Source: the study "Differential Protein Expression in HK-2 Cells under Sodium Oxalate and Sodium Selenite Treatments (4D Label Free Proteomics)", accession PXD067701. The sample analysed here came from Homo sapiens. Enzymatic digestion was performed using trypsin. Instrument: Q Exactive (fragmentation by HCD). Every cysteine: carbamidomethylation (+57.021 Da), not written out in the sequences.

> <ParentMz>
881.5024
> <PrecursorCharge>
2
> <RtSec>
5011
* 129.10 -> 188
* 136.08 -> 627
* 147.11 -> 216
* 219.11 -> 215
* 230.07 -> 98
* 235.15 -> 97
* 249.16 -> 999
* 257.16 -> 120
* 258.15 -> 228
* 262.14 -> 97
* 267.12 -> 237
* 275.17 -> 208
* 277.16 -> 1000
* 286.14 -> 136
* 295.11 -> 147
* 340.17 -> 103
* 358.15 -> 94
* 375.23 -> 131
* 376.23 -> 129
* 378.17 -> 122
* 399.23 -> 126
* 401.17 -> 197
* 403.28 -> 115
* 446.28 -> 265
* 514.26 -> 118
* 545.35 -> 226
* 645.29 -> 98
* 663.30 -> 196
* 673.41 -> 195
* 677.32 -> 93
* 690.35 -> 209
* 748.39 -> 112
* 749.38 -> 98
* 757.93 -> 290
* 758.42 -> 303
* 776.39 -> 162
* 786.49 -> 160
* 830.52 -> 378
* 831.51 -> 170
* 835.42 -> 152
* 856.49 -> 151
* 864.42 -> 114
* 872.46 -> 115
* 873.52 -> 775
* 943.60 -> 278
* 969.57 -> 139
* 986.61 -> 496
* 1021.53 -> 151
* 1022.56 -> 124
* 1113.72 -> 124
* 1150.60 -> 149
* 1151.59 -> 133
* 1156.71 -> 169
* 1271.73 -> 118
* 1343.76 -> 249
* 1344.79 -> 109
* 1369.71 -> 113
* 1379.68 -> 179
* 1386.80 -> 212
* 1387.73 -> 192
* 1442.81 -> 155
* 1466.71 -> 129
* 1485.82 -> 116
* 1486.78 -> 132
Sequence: IYVDDGLISLQVK(+43.01)QK
How sure: strong, 90%
Formula: C79H132N20O25 | Share of listed intensity explained: 54% | Bond coverage: 12 of 14 | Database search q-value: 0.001 | Protein match: Pyruvate kinase PKM (PKM, P14618) | Species: Homo sapiens | Neutral mass: 1760.990 Da | Residues the ladder does not order: I1-Y2
Identified fragments: y1-H2O at 129.10, imm. Y at 136.08, y1 at 147.11, a2 at 249.16, y2-H2O at 257.16, y2-NH3 at 258.15, y2 at 275.17, b2 at 277.16, internal DGL at 286.14, b3 at 376.23, internal YVD at 378.17, internal DGLI at 399.23, internal DDGL at 401.17, y3 at 446.28, y4 at 545.35, b6-H2O at 645.29, b6 at 663.30, y5 at 673.41, a7 at 748.39, b7 at 776.39, y6 at 786.49, y7-NH3 at 856.49, y7 at 873.52, y8 at 986.61, y10 at 1156.71